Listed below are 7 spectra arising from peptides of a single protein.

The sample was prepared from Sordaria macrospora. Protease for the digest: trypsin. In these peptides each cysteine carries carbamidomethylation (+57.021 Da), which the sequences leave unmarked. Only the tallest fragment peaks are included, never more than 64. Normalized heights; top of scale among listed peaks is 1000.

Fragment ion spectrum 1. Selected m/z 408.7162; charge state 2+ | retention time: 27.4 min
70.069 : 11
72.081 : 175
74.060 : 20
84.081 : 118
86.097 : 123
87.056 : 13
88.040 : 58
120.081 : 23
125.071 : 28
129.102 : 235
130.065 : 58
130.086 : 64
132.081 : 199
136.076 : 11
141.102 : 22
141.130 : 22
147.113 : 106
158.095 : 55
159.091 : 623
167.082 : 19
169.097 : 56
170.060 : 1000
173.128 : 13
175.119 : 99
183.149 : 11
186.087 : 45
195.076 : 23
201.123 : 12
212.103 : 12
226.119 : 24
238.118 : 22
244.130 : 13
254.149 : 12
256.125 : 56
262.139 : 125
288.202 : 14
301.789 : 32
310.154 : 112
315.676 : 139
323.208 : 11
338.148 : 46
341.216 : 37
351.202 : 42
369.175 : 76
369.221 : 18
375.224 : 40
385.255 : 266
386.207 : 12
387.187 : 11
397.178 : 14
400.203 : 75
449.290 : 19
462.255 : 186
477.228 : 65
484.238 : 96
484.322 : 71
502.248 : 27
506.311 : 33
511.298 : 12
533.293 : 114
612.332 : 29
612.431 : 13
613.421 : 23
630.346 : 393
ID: WPASLDK
Match confidence: 0.99
Annotated peaks: 84.081 = imm. K-NH3 | 86.097 = imm. L/I | 88.040 = imm. D | 129.102 = y1-H2O | 130.086 = y1-NH3 | 147.113 = y1 | 159.091 = imm. W | 244.130 = y2-H2O | 262.139 = y2 | 315.676 = y6 2+ | 375.224 = y3 | 387.187 = internal-ASLD | 400.203 = prec-NH3 2+ | 462.255 = y4 | 484.238 = internal-PASLD | 533.293 = y5 | 612.332 = y6-H2O | 630.346 = y6

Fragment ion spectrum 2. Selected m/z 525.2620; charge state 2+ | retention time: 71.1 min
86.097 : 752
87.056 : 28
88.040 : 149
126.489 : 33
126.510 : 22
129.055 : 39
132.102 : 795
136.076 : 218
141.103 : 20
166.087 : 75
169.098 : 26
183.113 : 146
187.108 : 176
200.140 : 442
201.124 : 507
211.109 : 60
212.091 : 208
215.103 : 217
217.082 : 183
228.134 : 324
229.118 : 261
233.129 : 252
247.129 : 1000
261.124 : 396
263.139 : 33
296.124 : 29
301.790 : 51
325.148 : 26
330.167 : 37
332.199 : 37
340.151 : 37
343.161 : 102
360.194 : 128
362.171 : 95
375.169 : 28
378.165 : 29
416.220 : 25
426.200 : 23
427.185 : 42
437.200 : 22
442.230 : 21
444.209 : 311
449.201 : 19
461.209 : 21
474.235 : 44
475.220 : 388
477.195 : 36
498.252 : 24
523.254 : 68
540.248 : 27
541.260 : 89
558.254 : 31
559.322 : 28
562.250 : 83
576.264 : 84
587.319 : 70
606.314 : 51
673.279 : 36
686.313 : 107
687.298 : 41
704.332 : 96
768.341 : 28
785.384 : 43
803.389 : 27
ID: NLDTPYVDL
Match confidence: 0.99
Annotated peaks: 86.097 = imm. L/I | 87.056 = a1 | 88.040 = imm. D | 132.102 = y1 | 136.076 = imm. Y | 187.108 = internal-VD-CO | 200.140 = a2 | 211.109 = b2-NH3 | 215.103 = internal-VD | 217.082 = internal-DT | 228.134 = b2 | 229.118 = y2-H2O | 233.129 = internal-PY-CO | 247.129 = y2 | 261.124 = internal-PY | 263.139 = internal-YV | 325.148 = b3-H2O | 330.167 = internal-LDT | 343.161 = b3 | 360.194 = internal-PYV | 362.171 = internal-TPY | 378.165 = internal-YVD | 426.200 = b4-H2O | 427.185 = b4-NH3 | 444.209 = b4 | 475.220 = internal-PYVD | 477.195 = internal-DTPY | 523.254 = b5-H2O | 541.260 = b5 | 606.314 = y5 | 686.313 = b6-H2O | 687.298 = b6-NH3 | 704.332 = b6 | 785.384 = b7-H2O | 803.389 = b7

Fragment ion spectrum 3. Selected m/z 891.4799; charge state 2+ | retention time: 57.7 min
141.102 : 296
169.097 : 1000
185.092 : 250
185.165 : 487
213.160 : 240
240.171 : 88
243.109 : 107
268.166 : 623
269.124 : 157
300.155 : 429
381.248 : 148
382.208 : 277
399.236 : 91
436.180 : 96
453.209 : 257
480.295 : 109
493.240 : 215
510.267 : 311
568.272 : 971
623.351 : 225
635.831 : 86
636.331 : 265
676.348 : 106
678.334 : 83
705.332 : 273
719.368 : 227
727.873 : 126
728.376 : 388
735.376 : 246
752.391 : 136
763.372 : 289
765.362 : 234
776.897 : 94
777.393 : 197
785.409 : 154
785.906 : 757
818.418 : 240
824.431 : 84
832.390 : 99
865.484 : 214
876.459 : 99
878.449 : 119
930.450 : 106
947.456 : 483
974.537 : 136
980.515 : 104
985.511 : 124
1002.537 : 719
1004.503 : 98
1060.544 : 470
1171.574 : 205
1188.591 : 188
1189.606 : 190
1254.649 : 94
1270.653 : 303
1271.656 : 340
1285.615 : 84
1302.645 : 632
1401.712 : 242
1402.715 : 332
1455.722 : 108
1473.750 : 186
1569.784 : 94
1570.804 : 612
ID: IVPAVNQIELHPGNPSP
Match confidence: 0.99
Annotated peaks: 185.092 = y2-H2O | 185.165 = a2 | 213.160 = b2 | 268.166 = internal-VPA | 269.124 = internal-PGN | 300.155 = y3 | 381.248 = b4 | 382.208 = internal-PAVN | 453.209 = y5-H2O | 510.267 = internal-PAVNQ | 568.272 = y6 | 623.351 = internal-PAVNQI | 705.332 = y7 | 727.873 = y14-H2O 2+ | 776.897 = y15-NH3 2+ | 785.409 = y15 2+ | 818.418 = y8 | 947.456 = y9 | 1060.544 = y10 | 1171.574 = y11-NH3 | 1188.591 = y11 | 1285.615 = y12-NH3 | 1302.645 = y12 | 1401.712 = y13 | 1402.715 = y13 isotope | 1455.722 = y14-NH3 | 1569.784 = y15

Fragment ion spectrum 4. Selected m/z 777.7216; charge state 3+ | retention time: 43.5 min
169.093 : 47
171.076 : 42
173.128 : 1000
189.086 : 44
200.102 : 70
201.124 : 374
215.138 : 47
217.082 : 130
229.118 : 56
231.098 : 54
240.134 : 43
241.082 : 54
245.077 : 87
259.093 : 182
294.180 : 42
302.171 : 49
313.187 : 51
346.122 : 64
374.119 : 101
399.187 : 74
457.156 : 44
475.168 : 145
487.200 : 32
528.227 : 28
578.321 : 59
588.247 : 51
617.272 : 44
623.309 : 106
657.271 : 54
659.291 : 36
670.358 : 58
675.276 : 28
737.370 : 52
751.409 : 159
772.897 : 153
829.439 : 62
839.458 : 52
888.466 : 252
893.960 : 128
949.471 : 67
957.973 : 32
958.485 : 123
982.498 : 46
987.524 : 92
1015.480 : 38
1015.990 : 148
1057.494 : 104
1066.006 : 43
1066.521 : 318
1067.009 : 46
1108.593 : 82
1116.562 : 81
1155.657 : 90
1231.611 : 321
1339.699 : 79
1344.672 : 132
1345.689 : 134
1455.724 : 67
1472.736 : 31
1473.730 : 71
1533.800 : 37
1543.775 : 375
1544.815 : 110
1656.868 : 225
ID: SLTDEEIAQIDEVHKQNSFK
Match confidence: 0.99
Annotated peaks: 173.128 = a2 | 189.086 = internal-TD-CO | 200.102 = internal-AQ | 201.124 = b2 | 215.138 = internal-LT | 217.082 = internal-TD | 229.118 = internal-ID | 245.077 = internal-DE | 294.180 = y2 | 302.171 = b3 | 313.187 = internal-IAQ | 346.122 = internal-TDE | 374.119 = internal-DEE | 399.187 = b4-H2O | 487.200 = internal-DEEI | 528.227 = b5-H2O | 623.309 = y5 | 657.271 = b6-H2O | 675.276 = b6 | 751.409 = y6 | 888.466 = y7 | 949.471 = y16-NH3 2+ | 957.973 = y16 2+ | 987.524 = y8 | 1015.480 = y17 2+ | 1057.494 = y18-NH3 2+ | 1066.006 = y18 2+ | 1116.562 = y9 | 1231.611 = y10 | 1344.672 = y11 | 1455.724 = y12-NH3 | 1472.736 = y12 | 1543.775 = y13 | 1656.868 = y14

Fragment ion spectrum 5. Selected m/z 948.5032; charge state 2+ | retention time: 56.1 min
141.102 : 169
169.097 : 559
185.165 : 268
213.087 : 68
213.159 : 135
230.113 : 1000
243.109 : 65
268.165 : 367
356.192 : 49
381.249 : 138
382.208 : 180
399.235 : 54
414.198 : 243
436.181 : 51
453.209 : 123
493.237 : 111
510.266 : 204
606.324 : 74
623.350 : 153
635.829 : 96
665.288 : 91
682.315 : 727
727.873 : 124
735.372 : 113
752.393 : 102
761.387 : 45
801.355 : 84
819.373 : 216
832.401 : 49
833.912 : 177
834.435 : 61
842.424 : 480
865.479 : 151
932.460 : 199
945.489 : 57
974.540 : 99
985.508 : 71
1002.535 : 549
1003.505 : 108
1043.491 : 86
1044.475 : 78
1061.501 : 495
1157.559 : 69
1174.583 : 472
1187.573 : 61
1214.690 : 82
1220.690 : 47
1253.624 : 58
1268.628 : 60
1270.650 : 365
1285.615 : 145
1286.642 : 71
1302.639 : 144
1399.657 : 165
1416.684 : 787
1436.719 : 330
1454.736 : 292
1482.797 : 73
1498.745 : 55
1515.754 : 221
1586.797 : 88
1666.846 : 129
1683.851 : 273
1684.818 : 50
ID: IVPAVNQIELHPGNPSPN
Match confidence: 0.99
Annotated peaks: 141.102 = internal-PA-CO | 169.097 = internal-PA | 185.165 = a2 | 213.087 = y2-NH3 | 213.159 = b2 | 230.113 = y2 | 243.109 = internal-NQ | 268.165 = internal-VPA | 356.192 = internal-NQI | 381.249 = b4 | 382.208 = internal-PAVN | 414.198 = y4 | 453.209 = internal-PGNPS | 510.266 = internal-PAVNQ | 623.350 = internal-PAVNQI | 665.288 = y7-NH3 | 682.315 = y7 | 801.355 = y8-H2O | 819.373 = y8 | 833.912 = y16-NH3 2+ | 842.424 = y16 2+ | 932.460 = y9 | 1043.491 = y10-H2O | 1044.475 = y10-NH3 | 1061.501 = y10 | 1157.559 = y11-NH3 | 1174.583 = y11 | 1214.690 = b11 | 1285.615 = y12-NH3 | 1302.639 = y12 | 1399.657 = y13-NH3 | 1416.684 = y13 | 1482.797 = b14 | 1515.754 = y14 | 1586.797 = y15 | 1683.851 = y16

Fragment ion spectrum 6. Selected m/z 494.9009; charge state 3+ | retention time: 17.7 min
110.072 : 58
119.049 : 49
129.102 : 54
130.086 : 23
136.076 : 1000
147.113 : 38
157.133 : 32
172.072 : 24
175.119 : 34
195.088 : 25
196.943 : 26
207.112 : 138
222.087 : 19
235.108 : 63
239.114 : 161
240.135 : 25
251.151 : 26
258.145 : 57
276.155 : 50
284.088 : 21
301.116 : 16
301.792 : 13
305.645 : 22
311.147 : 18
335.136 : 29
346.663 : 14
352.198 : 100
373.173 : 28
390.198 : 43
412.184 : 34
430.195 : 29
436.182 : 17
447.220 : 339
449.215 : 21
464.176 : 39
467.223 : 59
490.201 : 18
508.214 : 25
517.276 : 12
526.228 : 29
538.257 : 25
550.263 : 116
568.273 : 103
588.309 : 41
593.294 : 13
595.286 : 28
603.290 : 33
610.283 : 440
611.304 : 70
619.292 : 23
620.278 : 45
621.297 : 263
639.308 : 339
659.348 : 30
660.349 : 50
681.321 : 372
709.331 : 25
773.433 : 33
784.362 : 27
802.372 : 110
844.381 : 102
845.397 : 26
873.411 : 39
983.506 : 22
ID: THIDTAYAYGNEK
Match confidence: 0.99
Annotated peaks: 110.072 = imm. H | 129.102 = y1-H2O | 130.086 = y1-NH3 | 136.076 = imm. Y | 147.113 = y1 | 172.072 = internal-GN | 207.112 = internal-AY-CO | 235.108 = internal-AY | 239.114 = b2 | 251.151 = internal-HI | 258.145 = y2-H2O | 276.155 = y2 | 301.116 = internal-GNE | 305.645 = y5 2+ | 335.136 = internal-YGN | 352.198 = b3 | 373.173 = y3-NH3 | 390.198 = y3 | 430.195 = y4-NH3 | 447.220 = y4 | 449.215 = b4-H2O | 464.176 = internal-YGNE | 467.223 = b4 | 550.263 = b5-H2O | 568.273 = b5 | 610.283 = y5 | 621.297 = b6-H2O | 639.308 = b6 | 681.321 = y6 | 784.362 = b7-H2O | 802.372 = b7 | 844.381 = y7 | 873.411 = b8

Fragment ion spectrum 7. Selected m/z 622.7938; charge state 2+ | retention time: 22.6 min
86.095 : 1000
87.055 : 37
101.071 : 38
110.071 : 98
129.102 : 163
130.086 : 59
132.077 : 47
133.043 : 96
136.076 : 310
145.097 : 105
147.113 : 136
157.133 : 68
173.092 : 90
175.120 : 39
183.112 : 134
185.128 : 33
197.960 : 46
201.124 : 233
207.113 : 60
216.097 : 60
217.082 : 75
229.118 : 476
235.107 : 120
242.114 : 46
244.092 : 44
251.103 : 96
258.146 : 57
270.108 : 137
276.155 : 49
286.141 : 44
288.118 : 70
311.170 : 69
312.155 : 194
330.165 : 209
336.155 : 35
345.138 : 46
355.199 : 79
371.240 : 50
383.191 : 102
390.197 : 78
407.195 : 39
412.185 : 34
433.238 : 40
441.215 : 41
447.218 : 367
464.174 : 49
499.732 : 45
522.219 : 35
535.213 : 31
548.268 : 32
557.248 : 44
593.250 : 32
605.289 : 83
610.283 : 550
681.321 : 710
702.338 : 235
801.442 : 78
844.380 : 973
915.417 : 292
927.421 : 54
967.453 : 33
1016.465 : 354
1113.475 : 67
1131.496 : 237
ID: IDTAYAYGNEK
Match confidence: 0.99
Annotated peaks: 86.095 = imm. L/I | 87.055 = imm. N | 129.102 = y1-H2O | 130.086 = y1-NH3 | 136.076 = imm. Y | 145.097 = internal-TA-CO | 147.113 = y1 | 173.092 = internal-TA | 201.124 = a2 | 207.113 = internal-AY-CO | 216.097 = internal-NE-CO | 217.082 = internal-DT | 229.118 = b2 | 235.107 = internal-AY | 244.092 = internal-NE | 258.146 = y2-H2O | 270.108 = internal-DTA-H2O | 276.155 = y2 | 288.118 = internal-DTA | 312.155 = b3-H2O | 330.165 = b3 | 336.155 = internal-TAY | 383.191 = b4-H2O | 390.197 = y3 | 447.218 = y4 | 464.174 = internal-YGNE | 499.732 = y9-H2O 2+ | 557.248 = y10-H2O 2+ | 593.250 = y5-NH3 | 610.283 = y5 | 681.321 = y6 | 844.380 = y7 | 915.417 = y8 | 1016.465 = y9 | 1113.475 = y10-H2O | 1131.496 = y10

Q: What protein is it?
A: NADP-dependent oxidoreductase domain-containing protein (SMACR_01090, A0A8S8ZGU4).

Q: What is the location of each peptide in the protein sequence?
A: THIDTAYAYGNEK (71-83), IDTAYAYGNEK (73-83), NLDTPYVDL (123-131), WPASLDK (136-142), IVPAVNQIELHPGNPSP (194-210), IVPAVNQIELHPGNPSPN (194-211), SLTDEEIAQIDEVHKQNSFK (288-307).

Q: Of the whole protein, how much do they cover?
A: Sequence coverage: 67/326 residues, 21%.